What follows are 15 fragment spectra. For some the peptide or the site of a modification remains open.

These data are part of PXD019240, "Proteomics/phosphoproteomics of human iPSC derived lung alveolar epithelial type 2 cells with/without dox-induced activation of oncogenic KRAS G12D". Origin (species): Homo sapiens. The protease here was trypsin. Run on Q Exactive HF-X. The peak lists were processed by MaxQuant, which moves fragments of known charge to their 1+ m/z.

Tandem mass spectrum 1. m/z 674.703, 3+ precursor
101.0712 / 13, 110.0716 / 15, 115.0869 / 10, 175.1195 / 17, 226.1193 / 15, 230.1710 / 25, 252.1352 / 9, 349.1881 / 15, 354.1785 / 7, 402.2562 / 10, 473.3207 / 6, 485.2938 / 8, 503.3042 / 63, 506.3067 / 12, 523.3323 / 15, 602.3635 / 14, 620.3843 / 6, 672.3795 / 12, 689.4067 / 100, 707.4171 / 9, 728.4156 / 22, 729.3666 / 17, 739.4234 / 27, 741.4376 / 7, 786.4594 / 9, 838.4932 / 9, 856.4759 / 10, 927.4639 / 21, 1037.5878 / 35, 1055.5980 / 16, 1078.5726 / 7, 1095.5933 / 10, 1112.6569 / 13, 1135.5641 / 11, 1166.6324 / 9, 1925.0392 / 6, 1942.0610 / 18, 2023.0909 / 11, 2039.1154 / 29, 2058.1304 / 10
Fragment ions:
m/z 175.1195: y1
m/z 728.4156: y6
m/z 856.4759: y7
m/z 523.3323: b2
m/z 620.3843: b3
m/z 707.4171: b4
m/z 1095.5933: b8
m/z 1166.6324: b9
m/z 838.4932: y7-H2O
m/z 506.3067: b2-NH3
m/z 602.3635: b3-H2O
m/z 689.4067: b4-H2O
m/z 101.0712: imm Q
m/z 110.0716: imm H
m/z 230.1710: intact tag
Matches:
- [TMT6plex]-RHPSSDSVAQTPELLR (75%)
- other (25%)

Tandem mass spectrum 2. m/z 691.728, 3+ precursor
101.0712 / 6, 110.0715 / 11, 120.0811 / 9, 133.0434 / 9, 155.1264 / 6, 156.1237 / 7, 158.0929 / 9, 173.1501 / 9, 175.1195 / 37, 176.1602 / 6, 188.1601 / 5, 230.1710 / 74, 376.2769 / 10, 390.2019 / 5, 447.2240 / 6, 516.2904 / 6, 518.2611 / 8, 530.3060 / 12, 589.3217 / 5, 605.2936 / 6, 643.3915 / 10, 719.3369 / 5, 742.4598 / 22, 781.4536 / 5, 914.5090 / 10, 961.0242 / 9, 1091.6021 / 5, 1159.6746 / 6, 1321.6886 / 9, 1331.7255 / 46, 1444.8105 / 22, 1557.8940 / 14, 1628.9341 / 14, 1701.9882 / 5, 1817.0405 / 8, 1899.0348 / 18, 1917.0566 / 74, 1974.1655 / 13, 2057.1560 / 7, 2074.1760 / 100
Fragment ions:
m/z 175.1195: y1
m/z 516.2904: y5
m/z 742.4598: y7
m/z 914.5090: y9
m/z 1159.6746: b5
m/z 1331.7255: b7
m/z 1444.8105: b8
m/z 1557.8940: b9
m/z 1628.9341: b10
m/z 158.0929: y1-NH3
m/z 101.0712: imm Q
m/z 230.1710: intact tag
Matches:
- [TMT6plex]-NTK[Succinyl]K[TMT6plex]EGDLIAAQAR (40%)
- other (60%)

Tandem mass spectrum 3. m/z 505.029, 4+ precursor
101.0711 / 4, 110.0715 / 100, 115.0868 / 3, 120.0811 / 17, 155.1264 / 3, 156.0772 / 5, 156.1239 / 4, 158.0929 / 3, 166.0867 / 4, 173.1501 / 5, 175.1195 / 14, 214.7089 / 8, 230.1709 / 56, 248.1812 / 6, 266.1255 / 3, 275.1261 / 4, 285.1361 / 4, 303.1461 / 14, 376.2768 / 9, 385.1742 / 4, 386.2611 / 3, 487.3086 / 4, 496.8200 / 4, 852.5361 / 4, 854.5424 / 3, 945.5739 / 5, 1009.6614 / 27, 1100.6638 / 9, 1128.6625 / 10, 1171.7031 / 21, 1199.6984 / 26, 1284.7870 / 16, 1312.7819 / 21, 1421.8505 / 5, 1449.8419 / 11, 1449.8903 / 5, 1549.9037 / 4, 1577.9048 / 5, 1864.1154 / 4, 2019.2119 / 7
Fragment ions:
m/z 166.0867: y1
m/z 303.1461: y2
m/z 1128.6625: b8
m/z 1199.6984: b9
m/z 1312.7819: b10
m/z 1449.8419: b11
m/z 1577.9048: b12
m/z 285.1361: y2-H2O
m/z 1100.6638: a8
m/z 1171.7031: a9
m/z 1284.7870: a10
m/z 1421.8505: a11
m/z 1549.9037: a12
m/z 266.1255: internal-HQ
m/z 275.1261: internal-HH
m/z 487.3086: internal-EK[TMT6plex]
m/z 101.0711: imm Q
m/z 110.0715: imm H
m/z 120.0811: imm F
m/z 230.1709: intact tag
Matches:
- LEK[TMT6plex]RPSSTALHQHHF (99%)

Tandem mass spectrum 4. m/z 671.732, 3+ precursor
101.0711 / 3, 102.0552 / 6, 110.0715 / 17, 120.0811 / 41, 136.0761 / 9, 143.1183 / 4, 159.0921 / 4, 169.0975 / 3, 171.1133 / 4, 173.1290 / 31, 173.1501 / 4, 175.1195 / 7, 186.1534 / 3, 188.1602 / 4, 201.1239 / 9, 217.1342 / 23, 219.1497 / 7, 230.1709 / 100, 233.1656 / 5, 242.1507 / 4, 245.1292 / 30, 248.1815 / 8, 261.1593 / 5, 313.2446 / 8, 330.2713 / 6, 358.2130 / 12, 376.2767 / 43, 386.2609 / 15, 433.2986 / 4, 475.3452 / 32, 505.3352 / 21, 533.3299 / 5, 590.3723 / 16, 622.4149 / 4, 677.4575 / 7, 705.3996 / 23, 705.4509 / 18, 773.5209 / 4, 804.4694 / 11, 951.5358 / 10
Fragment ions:
m/z 376.2767: y1
m/z 475.3452: y2
m/z 590.3723: y3
m/z 705.3996: y4
m/z 804.4694: y5
m/z 951.5358: y6
m/z 201.1239: b2
m/z 705.4509: b4
m/z 173.1290: a2
m/z 677.4575: a4
m/z 217.1342: internal-PF-CO
m/z 233.1656: internal-IF-CO
m/z 245.1292: internal-PF
m/z 261.1593: internal-IF
m/z 358.2130: internal-PFI
m/z 505.3352: internal-FK[TMT6plex]
m/z 120.0811: imm F
m/z 230.1709: intact tag
Matches:
- SIFK[TMT6plex]PFIFVDDVK[TMT6plex] (99%)

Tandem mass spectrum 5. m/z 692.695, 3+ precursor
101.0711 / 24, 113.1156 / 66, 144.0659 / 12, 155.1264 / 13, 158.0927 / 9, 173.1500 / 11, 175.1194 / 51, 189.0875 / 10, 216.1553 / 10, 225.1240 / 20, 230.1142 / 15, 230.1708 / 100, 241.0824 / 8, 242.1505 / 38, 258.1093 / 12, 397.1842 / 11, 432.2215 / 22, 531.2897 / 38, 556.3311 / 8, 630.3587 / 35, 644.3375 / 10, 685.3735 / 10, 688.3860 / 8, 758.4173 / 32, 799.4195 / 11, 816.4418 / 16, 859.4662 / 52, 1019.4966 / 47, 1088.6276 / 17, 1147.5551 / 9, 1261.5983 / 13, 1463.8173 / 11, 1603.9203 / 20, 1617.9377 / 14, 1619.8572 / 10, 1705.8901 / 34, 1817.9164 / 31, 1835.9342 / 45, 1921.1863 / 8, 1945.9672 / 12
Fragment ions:
m/z 175.1194: y1
m/z 432.2215: y3
m/z 531.2897: y4
m/z 630.3587: y5
m/z 758.4173: y6
m/z 859.4662: y7
m/z 1019.4966: y8
m/z 1147.5551: y9
m/z 1261.5983: y10
m/z 1705.8901: y12
m/z 242.1505: b2
m/z 158.0927: y1-NH3
m/z 1817.9164: y13-NH3
m/z 1945.9672: y14-NH3
m/z 225.1240: b2-NH3
m/z 230.1142: internal-TQ
m/z 258.1093: internal-QE
m/z 688.3860: internal-ESK[TMT6plex]N
m/z 101.0711: imm Q
m/z 230.1708: intact tag
Matches:
- IQESK[TMT6plex]NQC[Carbamidomethyl]TQVVQER (99%)

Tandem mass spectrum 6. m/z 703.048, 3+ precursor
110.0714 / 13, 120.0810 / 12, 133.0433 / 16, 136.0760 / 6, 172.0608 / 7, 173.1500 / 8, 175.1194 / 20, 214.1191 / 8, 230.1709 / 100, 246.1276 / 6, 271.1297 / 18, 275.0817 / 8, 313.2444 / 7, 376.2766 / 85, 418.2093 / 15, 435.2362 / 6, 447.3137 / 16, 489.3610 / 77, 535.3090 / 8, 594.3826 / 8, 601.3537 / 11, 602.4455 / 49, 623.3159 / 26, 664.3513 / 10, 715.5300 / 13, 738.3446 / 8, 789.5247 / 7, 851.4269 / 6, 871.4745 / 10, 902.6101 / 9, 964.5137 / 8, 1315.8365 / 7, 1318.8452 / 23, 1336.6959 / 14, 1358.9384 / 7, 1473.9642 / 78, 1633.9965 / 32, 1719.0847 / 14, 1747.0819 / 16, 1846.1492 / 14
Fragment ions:
m/z 376.2766: y1
m/z 489.3610: y2
m/z 602.4455: y3
m/z 715.5300: y4
m/z 871.4745: b5
m/z 133.0433: imm C(cam)
m/z 230.1709: intact tag
Matches:
- [TMT6plex]-AVNEK[Succinyl]SC[Carbamidomethyl]NC[Carbamidomethyl]LLLK[TMT6plex] (40%)
- other (60%)

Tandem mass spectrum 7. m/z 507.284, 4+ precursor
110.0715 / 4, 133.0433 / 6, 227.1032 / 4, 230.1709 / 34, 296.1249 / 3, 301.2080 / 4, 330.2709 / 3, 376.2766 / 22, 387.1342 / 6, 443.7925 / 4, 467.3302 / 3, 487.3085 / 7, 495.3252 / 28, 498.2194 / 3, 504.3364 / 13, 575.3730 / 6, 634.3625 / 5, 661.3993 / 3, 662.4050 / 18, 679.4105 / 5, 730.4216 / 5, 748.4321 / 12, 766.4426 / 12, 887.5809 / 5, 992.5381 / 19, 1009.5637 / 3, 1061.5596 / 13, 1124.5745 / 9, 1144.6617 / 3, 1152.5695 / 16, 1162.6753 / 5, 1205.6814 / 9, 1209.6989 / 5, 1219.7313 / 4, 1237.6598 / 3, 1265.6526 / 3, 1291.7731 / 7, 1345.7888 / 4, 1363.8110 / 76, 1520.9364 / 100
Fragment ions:
m/z 376.2766: y1
m/z 504.3364: y2
m/z 575.3730: y3
m/z 662.4050: y4
m/z 495.3252: b2
m/z 679.4105: b4
m/z 766.4426: b5
m/z 992.5381: b7
m/z 1152.5695: b8
m/z 1265.6526: b9
m/z 487.3085: y2-NH3
m/z 661.3993: b4-H2O
m/z 748.4321: b5-H2O
m/z 330.2709: a1
m/z 467.3302: a2
m/z 1124.5745: a8
m/z 1237.6598: a9
m/z 387.1342: internal-PEC[Carbamidomethyl]
m/z 498.2194: internal-PSSPE
m/z 110.0715: imm H
m/z 133.0433: imm C(cam)
m/z 230.1709: intact tag
Matches:
- K[TMT6plex]HPSSPEC[Carbamidomethyl]LVSAQK[TMT6plex] (95%)

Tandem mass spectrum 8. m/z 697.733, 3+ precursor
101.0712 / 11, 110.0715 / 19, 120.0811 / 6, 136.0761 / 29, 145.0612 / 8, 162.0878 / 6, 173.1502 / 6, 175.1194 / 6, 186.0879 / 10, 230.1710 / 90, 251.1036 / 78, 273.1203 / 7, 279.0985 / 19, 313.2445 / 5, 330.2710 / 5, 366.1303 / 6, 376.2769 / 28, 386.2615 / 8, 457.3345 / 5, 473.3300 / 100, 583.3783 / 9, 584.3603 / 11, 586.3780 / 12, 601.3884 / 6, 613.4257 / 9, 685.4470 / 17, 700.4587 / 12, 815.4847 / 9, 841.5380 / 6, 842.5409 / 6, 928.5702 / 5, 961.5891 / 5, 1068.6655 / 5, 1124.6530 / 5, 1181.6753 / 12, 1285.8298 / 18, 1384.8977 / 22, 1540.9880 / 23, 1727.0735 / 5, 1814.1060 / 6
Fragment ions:
m/z 376.2769: y1
m/z 473.3300: y2
m/z 601.3884: y3
m/z 700.4587: y4
m/z 815.4847: y5
m/z 928.5702: y6
m/z 1285.8298: y7
m/z 1384.8977: y8
m/z 1540.9880: y10
m/z 279.0985: b2
m/z 366.1303: b3
m/z 583.3783: y3-H2O
m/z 584.3603: y3-NH3
m/z 251.1036: a2
m/z 145.0612: internal-SG
m/z 186.0879: internal-GQ
m/z 273.1203: internal-SGQ
m/z 457.3345: internal-VK[TMT6plex]
m/z 586.3780: internal-K[TMT6plex]LD
m/z 613.4257: internal-GVVK[TMT6plex]
m/z 685.4470: internal-VK[TMT6plex]LD
m/z 101.0712: imm Q
m/z 136.0761: imm Y
m/z 230.1710: intact tag
Matches:
- DYSGQGVVK[TMT6plex]LDVQPK[TMT6plex] (99%)

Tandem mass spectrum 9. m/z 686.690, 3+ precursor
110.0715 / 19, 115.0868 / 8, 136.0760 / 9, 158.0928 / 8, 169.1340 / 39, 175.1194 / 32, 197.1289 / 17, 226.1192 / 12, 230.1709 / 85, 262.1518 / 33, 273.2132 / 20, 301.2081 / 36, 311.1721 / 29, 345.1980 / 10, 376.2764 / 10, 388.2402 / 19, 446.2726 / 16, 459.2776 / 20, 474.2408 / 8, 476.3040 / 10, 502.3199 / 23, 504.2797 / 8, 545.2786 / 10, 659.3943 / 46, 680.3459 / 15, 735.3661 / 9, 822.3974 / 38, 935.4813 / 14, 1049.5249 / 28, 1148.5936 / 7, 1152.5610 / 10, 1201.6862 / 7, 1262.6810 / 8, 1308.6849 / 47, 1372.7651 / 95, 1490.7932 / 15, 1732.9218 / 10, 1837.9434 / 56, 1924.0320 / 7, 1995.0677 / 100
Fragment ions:
m/z 175.1194: y1
m/z 262.1518: y2
m/z 504.2797: y4
m/z 345.1980: b1
m/z 474.2408: b2
m/z 545.2786: b3
m/z 158.0928: y1-NH3
m/z 1262.6810: b7-CH4SO
m/z 1490.7932: b9-CH4SO
m/z 1732.9218: b11-CH4SO
m/z 136.0760: imm Y
m/z 230.1709: intact tag
Matches:
- [TMT6plex]-DEAYM[Oxidation]NK[TMT6plex]VELESR (80%)
- other (20%)

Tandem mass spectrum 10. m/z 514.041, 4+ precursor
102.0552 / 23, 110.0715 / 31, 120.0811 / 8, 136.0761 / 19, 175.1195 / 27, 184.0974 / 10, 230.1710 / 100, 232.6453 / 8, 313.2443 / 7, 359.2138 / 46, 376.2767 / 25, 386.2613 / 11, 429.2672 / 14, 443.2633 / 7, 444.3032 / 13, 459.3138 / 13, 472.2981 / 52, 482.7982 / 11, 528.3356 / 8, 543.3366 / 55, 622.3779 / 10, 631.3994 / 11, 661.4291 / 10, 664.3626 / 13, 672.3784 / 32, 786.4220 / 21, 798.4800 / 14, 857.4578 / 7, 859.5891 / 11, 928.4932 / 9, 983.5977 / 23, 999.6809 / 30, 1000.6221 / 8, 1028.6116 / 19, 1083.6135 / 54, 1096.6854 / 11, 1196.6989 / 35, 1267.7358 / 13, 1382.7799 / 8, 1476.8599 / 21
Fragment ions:
m/z 175.1195: y1
m/z 798.4800: y4
m/z 1083.6135: y6
m/z 1196.6989: y7
m/z 1267.7358: y8
m/z 359.2138: b1
m/z 472.2981: b2
m/z 543.3366: b3
m/z 672.3784: b4
m/z 786.4220: b5
m/z 857.4578: b6
m/z 444.3032: a2
m/z 102.0552: imm E
m/z 110.0715: imm H
m/z 230.1710: intact tag
Matches:
- [TMT6plex]-EIAENALGK[Succinyl]HK[TMT6plex]ER (90%)

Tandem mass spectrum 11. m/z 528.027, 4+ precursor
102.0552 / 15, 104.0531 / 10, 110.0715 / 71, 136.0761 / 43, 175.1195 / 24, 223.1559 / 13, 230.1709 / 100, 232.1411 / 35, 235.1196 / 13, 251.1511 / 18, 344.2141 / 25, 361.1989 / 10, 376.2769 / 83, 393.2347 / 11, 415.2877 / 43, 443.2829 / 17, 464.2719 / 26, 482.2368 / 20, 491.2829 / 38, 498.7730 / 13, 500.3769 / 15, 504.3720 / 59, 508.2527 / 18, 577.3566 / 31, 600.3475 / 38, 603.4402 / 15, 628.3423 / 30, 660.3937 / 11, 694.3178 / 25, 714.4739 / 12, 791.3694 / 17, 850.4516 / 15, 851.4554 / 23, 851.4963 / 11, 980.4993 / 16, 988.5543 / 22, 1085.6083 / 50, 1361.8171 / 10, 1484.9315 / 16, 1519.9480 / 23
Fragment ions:
m/z 175.1195: y1
m/z 232.1411: y2
m/z 851.4963: y5
m/z 988.5543: y6
m/z 1085.6083: y7
m/z 251.1511: b2
m/z 508.2527: b4
m/z 361.1989: b3-H2O
m/z 223.1559: a2
m/z 102.0552: imm E
m/z 104.0531: imm M
m/z 110.0715: imm H
m/z 230.1709: intact tag
Matches:
- HLQEMANSLPHFK[TMT6plex]DGR (90%)

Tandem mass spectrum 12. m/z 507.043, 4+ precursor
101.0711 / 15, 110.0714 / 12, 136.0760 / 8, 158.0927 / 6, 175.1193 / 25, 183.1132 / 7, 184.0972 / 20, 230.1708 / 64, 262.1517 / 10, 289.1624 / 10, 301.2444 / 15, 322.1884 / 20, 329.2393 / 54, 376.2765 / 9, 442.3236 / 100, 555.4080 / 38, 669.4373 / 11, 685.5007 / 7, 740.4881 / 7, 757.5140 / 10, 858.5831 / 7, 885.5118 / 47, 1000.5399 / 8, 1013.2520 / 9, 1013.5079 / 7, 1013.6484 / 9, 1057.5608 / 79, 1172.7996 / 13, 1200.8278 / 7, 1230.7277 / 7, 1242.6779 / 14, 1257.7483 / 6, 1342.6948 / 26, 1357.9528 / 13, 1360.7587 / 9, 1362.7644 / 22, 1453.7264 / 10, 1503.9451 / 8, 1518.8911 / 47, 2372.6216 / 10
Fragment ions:
m/z 175.1193: y1
m/z 669.4373: y3
m/z 885.5118: y5
m/z 1000.5399: y6
m/z 1057.5608: y7
m/z 1342.6948: y9
m/z 329.2393: b1
m/z 442.3236: b2
m/z 555.4080: b3
m/z 740.4881: b5
m/z 158.0927: y1-NH3
m/z 1453.7264: y10-NH3
m/z 301.2444: a1
m/z 101.0711: imm Q
m/z 110.0714: imm H
m/z 230.1708: intact tag
Matches:
- [TMT6plex]-VLLQGK[Succinyl]GDSEHK[TMT6plex]R (90%)

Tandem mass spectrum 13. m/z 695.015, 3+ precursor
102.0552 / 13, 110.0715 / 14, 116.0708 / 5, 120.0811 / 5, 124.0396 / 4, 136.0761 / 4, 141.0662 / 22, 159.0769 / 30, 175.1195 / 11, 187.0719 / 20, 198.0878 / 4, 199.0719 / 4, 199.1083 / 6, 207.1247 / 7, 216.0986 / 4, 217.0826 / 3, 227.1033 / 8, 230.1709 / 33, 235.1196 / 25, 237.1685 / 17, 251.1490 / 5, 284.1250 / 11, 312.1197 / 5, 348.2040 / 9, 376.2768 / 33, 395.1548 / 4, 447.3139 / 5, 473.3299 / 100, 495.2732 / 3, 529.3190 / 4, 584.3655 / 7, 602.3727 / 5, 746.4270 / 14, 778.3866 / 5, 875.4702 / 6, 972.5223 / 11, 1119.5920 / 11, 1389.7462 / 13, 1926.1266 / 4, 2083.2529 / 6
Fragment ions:
m/z 376.2768: y1
m/z 473.3299: y2
m/z 237.1685: y2++
m/z 602.3727: y3
m/z 746.4270: y5
m/z 875.4702: y6
m/z 972.5223: y7
m/z 1119.5920: y8
m/z 187.0719: b2
m/z 584.3655: y3-H2O
m/z 159.0769: a2
m/z 216.0986: a3
m/z 199.0719: internal-SE-H2O
m/z 199.1083: internal-PE-CO
m/z 207.1247: internal-PH-CO
m/z 217.0826: internal-SE
m/z 227.1033: internal-PE
m/z 235.1196: internal-PH
m/z 251.1490: internal-HI
m/z 284.1250: internal-PEG
m/z 348.2040: internal-PHI
m/z 495.2732: internal-PHIF
m/z 102.0552: imm E
m/z 110.0715: imm H
m/z 120.0811: imm F
m/z 230.1709: intact tag
Matches:
- GEGGTTNPHIFPEGSEPK[TMT6plex] (90%)

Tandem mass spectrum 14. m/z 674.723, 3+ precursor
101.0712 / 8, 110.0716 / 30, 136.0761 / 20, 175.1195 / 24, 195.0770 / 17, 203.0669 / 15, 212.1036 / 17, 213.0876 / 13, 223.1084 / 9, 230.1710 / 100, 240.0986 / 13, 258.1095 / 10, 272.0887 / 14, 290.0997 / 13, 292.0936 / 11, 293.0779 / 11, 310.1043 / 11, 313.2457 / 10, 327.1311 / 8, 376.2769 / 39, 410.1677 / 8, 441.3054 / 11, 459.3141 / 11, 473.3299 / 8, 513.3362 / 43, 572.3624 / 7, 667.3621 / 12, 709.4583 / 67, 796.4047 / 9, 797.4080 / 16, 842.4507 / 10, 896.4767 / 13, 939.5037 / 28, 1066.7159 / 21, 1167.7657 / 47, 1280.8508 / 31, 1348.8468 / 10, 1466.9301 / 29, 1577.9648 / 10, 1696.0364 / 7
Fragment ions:
m/z 376.2769: y1
m/z 513.3362: y2
m/z 709.4583: y4
m/z 1066.7159: y5
m/z 1167.7657: y6
m/z 1280.8508: y7
m/z 1466.9301: y8
m/z 1696.0364: y10
m/z 212.1036: b2
m/z 327.1311: b3
m/z 1577.9648: y9-NH3
m/z 195.0770: b2-NH3
m/z 310.1043: b3-NH3
m/z 410.1677: b4-H2O
m/z 213.0876: internal-PD
m/z 441.3054: internal-TK[TMT6plex]-H2O
m/z 459.3141: internal-TK[TMT6plex]
m/z 101.0712: imm Q
m/z 110.0716: imm H
m/z 230.1710: intact tag
Matches:
- NPDTQWITK[TMT6plex]PVHK[TMT6plex] (99%)

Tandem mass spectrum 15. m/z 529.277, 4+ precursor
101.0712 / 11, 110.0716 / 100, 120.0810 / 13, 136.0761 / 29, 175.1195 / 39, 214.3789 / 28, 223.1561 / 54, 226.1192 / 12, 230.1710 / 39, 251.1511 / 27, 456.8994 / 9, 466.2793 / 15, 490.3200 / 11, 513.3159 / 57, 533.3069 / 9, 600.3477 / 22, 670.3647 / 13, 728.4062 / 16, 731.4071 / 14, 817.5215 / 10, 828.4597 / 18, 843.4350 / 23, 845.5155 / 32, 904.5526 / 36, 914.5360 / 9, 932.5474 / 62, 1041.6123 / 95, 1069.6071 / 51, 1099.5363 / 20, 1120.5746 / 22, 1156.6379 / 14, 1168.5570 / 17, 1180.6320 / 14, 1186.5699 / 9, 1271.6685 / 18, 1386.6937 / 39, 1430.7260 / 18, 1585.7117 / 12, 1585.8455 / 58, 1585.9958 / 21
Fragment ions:
m/z 175.1195: y1
m/z 513.3159: y4
m/z 600.3477: y5
m/z 728.4062: y6
m/z 843.4350: y7
m/z 845.5155: b3
m/z 932.5474: b4
m/z 1069.6071: b5
m/z 1156.6379: b6
m/z 1271.6685: b7
m/z 1386.6937: b8
m/z 914.5360: b4-H2O
m/z 817.5215: a3
m/z 904.5526: a4
m/z 1041.6123: a5
m/z 226.1192: internal-PQ
m/z 101.0712: imm Q
m/z 110.0716: imm H
m/z 230.1710: intact tag
Matches:
- [TMT6plex]-K[TMT6plex]EESHSN[Deamidated]DQSPQIR (98%)